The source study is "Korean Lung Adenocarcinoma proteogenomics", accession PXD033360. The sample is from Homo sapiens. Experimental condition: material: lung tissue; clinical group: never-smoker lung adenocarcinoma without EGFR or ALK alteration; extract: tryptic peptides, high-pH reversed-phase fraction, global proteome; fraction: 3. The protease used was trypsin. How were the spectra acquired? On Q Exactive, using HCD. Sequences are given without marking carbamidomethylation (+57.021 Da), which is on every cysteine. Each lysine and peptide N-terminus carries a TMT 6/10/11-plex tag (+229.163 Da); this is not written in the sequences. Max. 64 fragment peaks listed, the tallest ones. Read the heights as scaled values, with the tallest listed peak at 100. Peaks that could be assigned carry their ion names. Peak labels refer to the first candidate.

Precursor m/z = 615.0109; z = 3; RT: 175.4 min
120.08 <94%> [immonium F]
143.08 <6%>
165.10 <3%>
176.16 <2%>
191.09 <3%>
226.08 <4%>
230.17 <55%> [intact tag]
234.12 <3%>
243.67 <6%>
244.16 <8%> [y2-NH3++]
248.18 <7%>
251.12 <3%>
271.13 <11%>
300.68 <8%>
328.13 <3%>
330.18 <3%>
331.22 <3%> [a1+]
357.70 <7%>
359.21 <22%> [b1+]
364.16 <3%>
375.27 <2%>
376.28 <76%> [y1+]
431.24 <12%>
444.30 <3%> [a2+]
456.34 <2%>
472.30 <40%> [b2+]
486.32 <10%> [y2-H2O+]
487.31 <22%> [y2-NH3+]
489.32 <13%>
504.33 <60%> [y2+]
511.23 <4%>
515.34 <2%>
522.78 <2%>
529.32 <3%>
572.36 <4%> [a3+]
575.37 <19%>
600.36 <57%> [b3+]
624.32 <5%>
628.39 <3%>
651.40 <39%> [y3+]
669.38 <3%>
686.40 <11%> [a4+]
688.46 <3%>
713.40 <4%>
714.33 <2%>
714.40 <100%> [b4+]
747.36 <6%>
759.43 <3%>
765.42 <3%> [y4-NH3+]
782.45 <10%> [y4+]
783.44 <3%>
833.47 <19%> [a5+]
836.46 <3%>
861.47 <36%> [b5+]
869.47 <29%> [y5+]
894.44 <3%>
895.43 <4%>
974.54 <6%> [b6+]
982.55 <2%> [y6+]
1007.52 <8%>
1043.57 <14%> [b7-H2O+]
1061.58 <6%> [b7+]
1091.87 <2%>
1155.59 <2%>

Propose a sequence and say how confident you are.
ELQNFLSMFQK (almost certain)

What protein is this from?
WASH complex subunit 5 (WASHC5, Q12768), residues 887 to 897.

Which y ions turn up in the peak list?
y1, y2, y3, y4, y5 and y6.

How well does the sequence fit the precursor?
The calculated m/z is 615.0111, so the error is -0.4 ppm.